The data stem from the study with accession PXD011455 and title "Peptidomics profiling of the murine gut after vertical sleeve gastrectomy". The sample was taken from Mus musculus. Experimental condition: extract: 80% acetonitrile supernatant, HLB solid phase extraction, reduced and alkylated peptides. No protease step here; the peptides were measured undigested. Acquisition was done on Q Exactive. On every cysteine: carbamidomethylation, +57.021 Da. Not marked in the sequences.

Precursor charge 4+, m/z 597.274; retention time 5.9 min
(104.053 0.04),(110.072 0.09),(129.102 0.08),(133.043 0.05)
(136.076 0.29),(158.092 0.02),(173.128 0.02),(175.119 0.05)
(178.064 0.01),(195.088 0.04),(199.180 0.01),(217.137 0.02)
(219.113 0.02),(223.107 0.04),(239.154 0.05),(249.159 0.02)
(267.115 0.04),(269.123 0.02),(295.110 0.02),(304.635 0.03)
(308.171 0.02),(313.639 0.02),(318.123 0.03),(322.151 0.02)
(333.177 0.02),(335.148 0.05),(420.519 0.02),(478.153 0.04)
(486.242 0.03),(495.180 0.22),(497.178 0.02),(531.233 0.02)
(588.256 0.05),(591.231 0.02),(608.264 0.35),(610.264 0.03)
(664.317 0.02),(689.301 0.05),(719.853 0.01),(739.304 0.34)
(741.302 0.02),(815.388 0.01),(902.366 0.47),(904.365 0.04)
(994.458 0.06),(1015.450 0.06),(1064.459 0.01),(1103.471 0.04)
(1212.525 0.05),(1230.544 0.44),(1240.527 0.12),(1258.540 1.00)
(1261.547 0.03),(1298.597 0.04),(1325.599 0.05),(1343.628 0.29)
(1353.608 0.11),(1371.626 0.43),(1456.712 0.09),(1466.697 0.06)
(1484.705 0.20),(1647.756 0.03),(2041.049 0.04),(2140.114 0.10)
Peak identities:
imm M 104.053
imm H 110.072
imm C(cam) 133.043
imm Y 136.076
y1-NH3 158.092
y1 175.119
internal GH 195.088
internal YM-CO 267.115
b2-NH3 269.123
internal YM 295.110
y4 2+ 304.635
internal GHL 308.171
y2-NH3 318.123
y2 335.148
y3-NH3 478.153
y3 495.180
b4 531.233
b5 588.256
y4-NH3 591.231
y4 608.264
b6 689.301
y5 739.304
b14-H2O 2+ 815.388
y6 902.366
y7 1015.450
b9 1064.459
b10-H2O 1103.471
a11 1230.544
b11-H2O 1240.527
b11 1258.540
a12 1343.628
b12-H2O 1353.608
b12 1371.626
a13 1456.712
b13-H2O 1466.697
b13 1484.705
b14 1647.756
Proposed peptides:
- ERMNGTCSKGHLLYMLCCR | confident
Mods: only the fixed ones
Chemical formula: C96H160N32O29S5
Cleavages seen: 12 of 18
Organism: Mus musculus
Order not fixed by the main ion series: E1-N4, C7-K9, G10-H11